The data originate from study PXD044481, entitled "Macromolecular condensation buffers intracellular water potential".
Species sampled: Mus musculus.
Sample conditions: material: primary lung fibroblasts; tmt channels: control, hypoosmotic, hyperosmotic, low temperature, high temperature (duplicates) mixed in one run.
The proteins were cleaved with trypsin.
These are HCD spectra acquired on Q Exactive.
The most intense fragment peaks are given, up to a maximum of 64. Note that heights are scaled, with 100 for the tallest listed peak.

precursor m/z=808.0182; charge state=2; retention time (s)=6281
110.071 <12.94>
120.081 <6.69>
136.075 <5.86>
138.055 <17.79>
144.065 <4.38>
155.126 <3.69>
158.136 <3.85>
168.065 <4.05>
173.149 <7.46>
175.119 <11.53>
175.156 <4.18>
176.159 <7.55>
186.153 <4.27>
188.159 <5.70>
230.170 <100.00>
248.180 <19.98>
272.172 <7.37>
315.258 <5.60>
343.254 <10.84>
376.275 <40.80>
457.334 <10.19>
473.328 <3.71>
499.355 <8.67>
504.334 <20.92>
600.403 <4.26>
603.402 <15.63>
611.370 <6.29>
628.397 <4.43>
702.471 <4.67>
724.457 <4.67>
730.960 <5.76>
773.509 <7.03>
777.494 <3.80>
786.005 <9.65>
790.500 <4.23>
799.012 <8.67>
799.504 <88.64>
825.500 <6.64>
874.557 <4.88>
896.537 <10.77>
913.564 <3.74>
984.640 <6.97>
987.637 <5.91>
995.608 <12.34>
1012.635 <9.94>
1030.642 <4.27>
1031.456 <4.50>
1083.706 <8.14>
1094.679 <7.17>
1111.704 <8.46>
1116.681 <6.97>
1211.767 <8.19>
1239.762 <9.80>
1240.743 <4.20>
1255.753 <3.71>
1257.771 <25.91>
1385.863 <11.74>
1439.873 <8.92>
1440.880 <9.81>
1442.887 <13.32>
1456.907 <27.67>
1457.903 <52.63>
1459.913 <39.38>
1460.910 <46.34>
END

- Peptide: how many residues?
  10 residues long.

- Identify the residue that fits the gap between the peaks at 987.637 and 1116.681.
  The distance between the peaks is 129.044, which fits the residue mass of glutamate (E), 129.043.

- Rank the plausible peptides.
  (+229.16)-IRELTAVVQK(+229.16) (secure)

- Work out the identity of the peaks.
  230.170 -> cleaved tag, 315.258 -> a1, 343.254 -> b1, 376.275 -> y1, 499.355 -> b2, 504.334 -> y2, 600.403 -> a3, 603.402 -> y3, 611.370 -> b3-NH3, 628.397 -> b3, 702.471 -> y4, 724.457 -> b4-NH3, 773.509 -> y5, 799.012 -> precursor-H2O^2, 799.504 -> precursor-NH3^2, 825.500 -> b5-NH3, 874.557 -> y6, 896.537 -> b6-NH3, 913.564 -> b6, 984.640 -> a7, 987.637 -> y7, 995.608 -> b7-NH3, 1012.635 -> b7, 1083.706 -> a8, 1094.679 -> b8-NH3, 1111.704 -> b8, 1116.681 -> y8, 1211.767 -> a9, 1239.762 -> b9, 1255.753 -> y9-NH3